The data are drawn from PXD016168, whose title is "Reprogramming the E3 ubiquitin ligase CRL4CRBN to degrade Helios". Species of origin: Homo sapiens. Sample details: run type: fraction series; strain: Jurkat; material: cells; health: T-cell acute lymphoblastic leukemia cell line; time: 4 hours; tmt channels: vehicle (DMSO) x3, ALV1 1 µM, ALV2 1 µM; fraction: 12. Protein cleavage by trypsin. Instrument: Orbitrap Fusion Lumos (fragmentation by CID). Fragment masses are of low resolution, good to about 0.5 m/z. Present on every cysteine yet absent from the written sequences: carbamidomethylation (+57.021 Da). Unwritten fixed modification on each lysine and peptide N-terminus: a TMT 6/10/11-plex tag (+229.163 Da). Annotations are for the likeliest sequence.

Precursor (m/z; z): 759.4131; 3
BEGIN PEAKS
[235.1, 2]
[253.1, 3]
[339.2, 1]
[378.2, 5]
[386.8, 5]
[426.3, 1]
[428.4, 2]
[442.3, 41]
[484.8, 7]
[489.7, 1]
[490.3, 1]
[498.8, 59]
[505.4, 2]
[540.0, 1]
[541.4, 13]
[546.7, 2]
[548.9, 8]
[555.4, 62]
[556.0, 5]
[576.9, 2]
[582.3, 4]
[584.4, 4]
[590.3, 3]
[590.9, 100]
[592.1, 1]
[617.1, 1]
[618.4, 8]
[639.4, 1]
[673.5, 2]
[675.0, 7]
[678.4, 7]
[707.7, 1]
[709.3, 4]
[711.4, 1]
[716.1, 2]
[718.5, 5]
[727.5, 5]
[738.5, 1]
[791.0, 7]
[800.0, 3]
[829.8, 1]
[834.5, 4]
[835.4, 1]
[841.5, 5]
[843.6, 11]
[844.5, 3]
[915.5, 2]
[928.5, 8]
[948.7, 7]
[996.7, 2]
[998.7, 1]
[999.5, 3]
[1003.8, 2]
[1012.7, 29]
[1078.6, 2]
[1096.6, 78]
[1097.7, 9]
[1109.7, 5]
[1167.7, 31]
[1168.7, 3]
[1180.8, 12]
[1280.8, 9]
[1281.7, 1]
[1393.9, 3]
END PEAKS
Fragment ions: 253.1 [y2], 678.4 [y6], 841.5 [y7], 928.5 [y8], 999.5 [y9], 1096.6 [y10], 548.9 [y10^2], 1167.7 [y11], 584.4 [y11^2], 1280.8 [y12], 1393.9 [y13], 505.4 [b3], 618.4 [b4], 378.2 [b5^2], 442.3 [b6^2], 996.7 [b7], 498.8 [b7^2], 1109.7 [b8], 555.4 [b8^2], 1180.8 [b9], 590.9 [b9^2], 675.0 [b11^2], 718.5 [b12^2], 800.0 [b13^2], 843.6 [b14^2], 948.7 [b16^2], 1012.7 [b17^2], 235.1 [y2-H2O], 1078.6 [y10-H2O], 791.0 [b13-H2O^2], 834.5 [b14-H2O^2], 727.5 [a5], 1097.7 [y10 iso1], 1168.7 [y11 iso1], 1281.7 [y12 iso1]
Best hit: TSSIHQLIAPASYSPIQPH (0.99)
Elemental formula: C100[13C]4H163N26[15N]O30
Calculated mass: 2275.2164 Da
Error: +0.5 ppm
Explained intensity: 88%
Backbone bonds with an ion: 14 of 18
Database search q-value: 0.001
Organism: Homo sapiens
Precursor neutral mass: 2275.217 Da
Order not fixed by the main ion series: T1-S3, P15-I16, P18-H19